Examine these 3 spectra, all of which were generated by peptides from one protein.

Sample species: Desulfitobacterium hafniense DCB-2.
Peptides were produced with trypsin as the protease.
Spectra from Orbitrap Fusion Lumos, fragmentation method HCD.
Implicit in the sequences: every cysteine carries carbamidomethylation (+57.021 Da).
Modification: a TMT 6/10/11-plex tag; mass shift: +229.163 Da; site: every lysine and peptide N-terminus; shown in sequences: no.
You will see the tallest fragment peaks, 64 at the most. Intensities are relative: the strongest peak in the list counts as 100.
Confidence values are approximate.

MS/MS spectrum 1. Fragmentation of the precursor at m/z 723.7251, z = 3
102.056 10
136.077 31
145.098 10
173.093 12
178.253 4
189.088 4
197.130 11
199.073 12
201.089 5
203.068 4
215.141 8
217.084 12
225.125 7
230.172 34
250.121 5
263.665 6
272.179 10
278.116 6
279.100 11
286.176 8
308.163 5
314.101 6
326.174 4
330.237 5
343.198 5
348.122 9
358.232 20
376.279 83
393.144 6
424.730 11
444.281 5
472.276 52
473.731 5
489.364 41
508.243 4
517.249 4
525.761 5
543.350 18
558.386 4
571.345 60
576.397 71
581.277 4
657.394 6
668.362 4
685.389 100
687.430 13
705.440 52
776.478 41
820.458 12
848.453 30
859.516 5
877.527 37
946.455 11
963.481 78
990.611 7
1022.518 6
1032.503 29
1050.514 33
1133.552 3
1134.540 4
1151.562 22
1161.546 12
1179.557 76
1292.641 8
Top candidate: QNVNYDSELTAESLK, secure, 99%
Marked peaks: imm. E 102.06, imm. Y 136.08, internal-TA-CO 145.10, internal-TA 173.09, internal-SE-CO 189.09, internal-LT-H2O 197.13, internal-SE-H2O 199.07, internal-AE 201.09, internal-DS 203.07, internal-LT 215.14, internal-SE 217.08, intact tag 230.17, internal-NY-CO 250.12, internal-NY 278.12, internal-YD 279.10, internal-LTA 286.18, a1 330.24, b1 358.23, y1 376.28, internal-NYD 393.14, a2 444.28, b2 472.28, y2 489.36, a3 543.35, y3-H2O 558.39, b3 571.35, y3 576.40, a4 657.39, b4-NH3 668.36, b4 685.39, y4-H2O 687.43, y4 705.44, y5 776.48, a5 820.46, b5 848.45, y6-H2O 859.52, y6 877.53, b6-NH3 946.46, b6 963.48, y7 990.61, a7 1022.52, b7-H2O 1032.50, b7 1050.51, a8 1151.56, b8-H2O 1161.55, b8 1179.56, b9 1292.64

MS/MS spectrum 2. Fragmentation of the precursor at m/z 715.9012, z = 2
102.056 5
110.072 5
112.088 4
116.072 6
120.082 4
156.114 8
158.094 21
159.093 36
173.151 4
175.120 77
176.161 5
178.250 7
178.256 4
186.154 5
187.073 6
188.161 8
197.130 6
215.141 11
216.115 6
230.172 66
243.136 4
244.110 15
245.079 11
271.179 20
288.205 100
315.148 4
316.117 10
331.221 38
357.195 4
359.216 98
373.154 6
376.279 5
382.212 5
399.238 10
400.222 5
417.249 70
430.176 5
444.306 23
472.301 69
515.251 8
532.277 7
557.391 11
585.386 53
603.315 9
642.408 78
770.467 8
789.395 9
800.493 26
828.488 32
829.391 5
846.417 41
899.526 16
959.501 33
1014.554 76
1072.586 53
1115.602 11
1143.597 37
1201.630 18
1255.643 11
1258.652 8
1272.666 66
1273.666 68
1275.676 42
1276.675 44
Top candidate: ELLGWADEIR, secure, 99%
Marked peaks: imm. E 102.06, imm. R-NH3 112.09, y1-NH3 158.09, imm. W 159.09, y1 175.12, internal-AD 187.07, internal-EI-CO 215.14, internal-GW-CO 216.12, intact tag 230.17, internal-EI 243.14, internal-GW 244.11, internal-DE 245.08, y2-NH3 271.18, y2 288.21, internal-GWA 315.15, internal-ADE 316.12, a1 331.22, internal-LGW 357.20, b1 359.22, internal-WAD 373.15, y3-H2O 399.24, y3-NH3 400.22, y3 417.25, internal-GWAD 430.18, a2 444.31, b2 472.30, y4-NH3 515.25, y4 532.28, a3 557.39, b3 585.39, y5 603.32, b4 642.41, y6 789.40, a5 800.49, b5 828.49, y7-NH3 829.39, y7 846.42, b6 899.53, y8 959.50, b7 1014.55, y9 1072.59, a8 1115.60, b8 1143.60

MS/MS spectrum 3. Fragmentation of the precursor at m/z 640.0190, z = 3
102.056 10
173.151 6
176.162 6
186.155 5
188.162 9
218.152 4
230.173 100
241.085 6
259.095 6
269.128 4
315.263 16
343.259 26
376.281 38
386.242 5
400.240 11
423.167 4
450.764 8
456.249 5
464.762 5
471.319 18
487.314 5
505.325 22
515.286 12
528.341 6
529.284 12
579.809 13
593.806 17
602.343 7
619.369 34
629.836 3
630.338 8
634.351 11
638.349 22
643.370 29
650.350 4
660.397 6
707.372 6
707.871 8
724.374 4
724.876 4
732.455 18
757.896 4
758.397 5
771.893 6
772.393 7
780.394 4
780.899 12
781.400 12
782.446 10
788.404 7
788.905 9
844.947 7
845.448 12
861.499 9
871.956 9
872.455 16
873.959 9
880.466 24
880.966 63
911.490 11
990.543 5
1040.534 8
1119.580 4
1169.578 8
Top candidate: LQGDREEELNEK, secure, 99%
Marked peaks: imm. E 102.06, intact tag 230.17, internal-EE-H2O 241.09, internal-EE 259.10, a1 315.26, b1 343.26, y1 376.28, b5++ 400.24, b6-NH3++ 456.25, b6++ 464.76, b2 471.32, y2-H2O 487.31, y2 505.33, b3 528.34, b7++ 529.28, b8++ 593.81, y3-NH3 602.34, y3 619.37, y8-NH3++ 629.84, prec-NH3+++ 634.35, y8++ 638.35, b4 643.37, b9++ 650.35, b10++ 707.37, b10++ isotope 707.87, y10++ 724.37, y10++ isotope 724.88, y4 732.46, b11++ 771.89, b11++ isotope 772.39, b5-NH3 782.45, y11++ 788.40, y11++ isotope 788.91, y5 861.50, b6-NH3 911.49, y6 990.54, b7-NH3 1040.53, y7 1119.58, b8-NH3 1169.58

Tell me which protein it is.
Pyruvate, phosphate dikinase (Dhaf_4251, B8FUI7).

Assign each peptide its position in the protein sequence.
QNVNYDSELTAESLK (164-178), ELLGWADEIR (521-530), LQGDREEELNEK (640-651).

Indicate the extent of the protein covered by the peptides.
37 of 882 amino acid residues (4%).